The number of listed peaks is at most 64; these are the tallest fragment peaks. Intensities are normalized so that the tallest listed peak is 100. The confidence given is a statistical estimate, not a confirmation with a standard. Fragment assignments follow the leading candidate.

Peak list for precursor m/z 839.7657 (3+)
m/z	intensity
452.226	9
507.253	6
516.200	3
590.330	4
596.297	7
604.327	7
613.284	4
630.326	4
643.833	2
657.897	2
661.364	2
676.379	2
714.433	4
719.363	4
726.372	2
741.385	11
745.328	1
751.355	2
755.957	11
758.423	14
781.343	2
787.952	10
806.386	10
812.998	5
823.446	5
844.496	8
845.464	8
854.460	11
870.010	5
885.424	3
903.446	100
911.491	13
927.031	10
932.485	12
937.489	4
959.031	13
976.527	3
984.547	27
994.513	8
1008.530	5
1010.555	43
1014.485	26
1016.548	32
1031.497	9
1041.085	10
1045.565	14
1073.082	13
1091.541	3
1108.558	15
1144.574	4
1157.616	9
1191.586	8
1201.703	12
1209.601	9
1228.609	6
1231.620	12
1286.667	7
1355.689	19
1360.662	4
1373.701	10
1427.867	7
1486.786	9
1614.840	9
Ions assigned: y9++ = 452.226, y10-H2O++ = 507.253, y6 = 604.327, PETGEV internal = 613.284, b12++ = 643.833, y7 = 719.363, b7 = 741.385, y8 = 806.386, b8 = 854.460, y9-H2O = 885.424, y9 = 903.446, b9 = 911.491, y19-NH3++ = 994.513, b10 = 1010.555, y10-NH3 = 1014.485, y10 = 1031.497, y11 = 1144.574, b11 = 1157.616, y12 = 1231.620, b12 = 1286.667, b13-H2O = 1355.689, y13 = 1360.662, b13 = 1373.701, b14 = 1486.786, b15 = 1614.840
Ranking:
1. KPETGEVIGVFESLQPSDTDLGAK (confidence 99%)
Mods: none
Chemical formula: C110H177N27O40
Calculated mass: 2516.2646 Da
Precursor mass error: +4.2 ppm
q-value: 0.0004
Measured neutral mass: 2516.275 Da

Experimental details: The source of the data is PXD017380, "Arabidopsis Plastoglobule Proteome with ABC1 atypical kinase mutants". Organism of origin: Arabidopsis thaliana. Experimental condition: strain: Col-0; time: 2.5 weeks growth; medium: soil, 16 hour photoperiod. Enzyme: trypsin. The experiment used Q Exactive as its mass spectrometer.